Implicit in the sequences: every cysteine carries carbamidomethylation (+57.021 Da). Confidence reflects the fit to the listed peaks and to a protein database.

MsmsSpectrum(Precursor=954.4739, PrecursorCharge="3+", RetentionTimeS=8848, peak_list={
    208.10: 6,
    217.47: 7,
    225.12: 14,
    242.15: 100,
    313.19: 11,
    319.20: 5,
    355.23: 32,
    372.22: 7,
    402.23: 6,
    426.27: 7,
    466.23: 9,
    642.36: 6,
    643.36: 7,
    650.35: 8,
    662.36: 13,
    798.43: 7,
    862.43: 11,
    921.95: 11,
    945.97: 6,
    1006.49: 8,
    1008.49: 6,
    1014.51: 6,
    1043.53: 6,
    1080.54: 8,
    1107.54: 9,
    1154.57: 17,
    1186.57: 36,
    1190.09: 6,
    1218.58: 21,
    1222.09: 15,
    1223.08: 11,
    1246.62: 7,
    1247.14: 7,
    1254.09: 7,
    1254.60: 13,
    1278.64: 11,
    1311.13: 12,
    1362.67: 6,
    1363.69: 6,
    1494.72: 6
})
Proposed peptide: IQIAPDSGGM(+15.99)PDRSVTLTGSPDAIM(+15.99)TAK
Confidence: probable, 90%
Molecular formula: C119H201N33O44S2; Matched intensity: 63%; Bond coverage: 9 of 27; Source protein: Far upstream element-binding protein 1 isoform X1 (fubp1, A0AB32TXQ2); Location: 123-150; Organism: Danio rerio; Measured neutral mass: 2860.400 Da; Residues whose order the peaks leave open: I1-Q2, P5-L17, G19-S20, P21-D22, A23-I24, T26-K28
Assignments: 242.15: b2, 1186.57: y24-CH4SO^2+, 355.23: b3, 1218.58: y24^2+, 1222.09: y25-CH4SO^2+, 225.12: b2-NH3, 862.43: y8, 313.19: QIA internal, 466.23: y4, 1107.54: y11, 1006.49: y10, 650.35: y6, 798.43: y8-CH4SO, 1254.09: y25^2+, 426.27: b4, 1043.53: y11-CH4SO, 402.23: y4-CH4SO, 319.20: y3

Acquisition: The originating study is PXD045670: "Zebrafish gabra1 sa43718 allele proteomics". The sample under study is from Danio rerio. TCA precipitation, PreOmics iST tryptic digestion, C18 nanoLC (180 min gradient), Q Exactive Plus DDA top10 positive mode, label-free spectral counts. Sample conditions: material: whole brain homogenate. Digest: trypsin.